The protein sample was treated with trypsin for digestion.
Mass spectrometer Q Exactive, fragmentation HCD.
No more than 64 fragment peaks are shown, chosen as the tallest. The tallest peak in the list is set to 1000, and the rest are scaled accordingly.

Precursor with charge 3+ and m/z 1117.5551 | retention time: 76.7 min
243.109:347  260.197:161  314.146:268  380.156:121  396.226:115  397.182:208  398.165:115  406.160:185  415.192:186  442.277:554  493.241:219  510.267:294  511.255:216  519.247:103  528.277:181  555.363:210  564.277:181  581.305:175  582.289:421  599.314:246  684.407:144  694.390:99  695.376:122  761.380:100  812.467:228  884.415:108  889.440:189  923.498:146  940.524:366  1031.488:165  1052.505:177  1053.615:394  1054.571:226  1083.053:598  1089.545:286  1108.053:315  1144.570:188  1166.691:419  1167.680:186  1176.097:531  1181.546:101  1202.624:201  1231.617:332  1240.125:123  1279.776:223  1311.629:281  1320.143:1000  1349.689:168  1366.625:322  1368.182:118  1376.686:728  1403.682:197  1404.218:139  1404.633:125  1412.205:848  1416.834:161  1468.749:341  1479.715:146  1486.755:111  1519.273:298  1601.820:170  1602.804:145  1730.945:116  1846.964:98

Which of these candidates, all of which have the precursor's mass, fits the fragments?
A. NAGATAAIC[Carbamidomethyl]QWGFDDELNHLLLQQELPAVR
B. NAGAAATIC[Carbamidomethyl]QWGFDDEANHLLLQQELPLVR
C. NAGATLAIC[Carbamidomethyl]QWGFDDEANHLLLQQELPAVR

Answer: C
Count the b and y ions that match: 14 for A, 3 for B and 24 for C.

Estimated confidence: high, 99%
Identified fragments: y22++ at 1320.143, y24++ at 1412.205, y23++ at 1376.686, y19++ at 1083.053, y4+ at 442.277, y20++ at 1176.097, b7-NH3+ at 582.289, y10+ at 1166.691, y9+ at 1053.615, y8+ at 940.524, b3+ at 243.109, y25++ at 1468.749, y21-NH3++ at 1231.617, y26++ at 1519.273, b6-H2O+ at 510.267, y22-NH3++ at 1311.629, b4+ at 314.146, b7+ at 599.314, y7+ at 812.467, y11+ at 1279.776, b6-NH3+ at 511.255, y5+ at 555.363, b5-H2O+ at 397.182, y24-NH3++ at 1403.682, b5+ at 415.192, b6+ at 528.277, b7-H2O+ at 581.305, y12+ at 1416.834, y16++ at 923.498, y6+ at 684.407, y21++ at 1240.125, b8-NH3+ at 695.376, y23-NH3++ at 1368.182, y15+ at 1730.945, b5-NH3+ at 398.165, b8-H2O+ at 694.390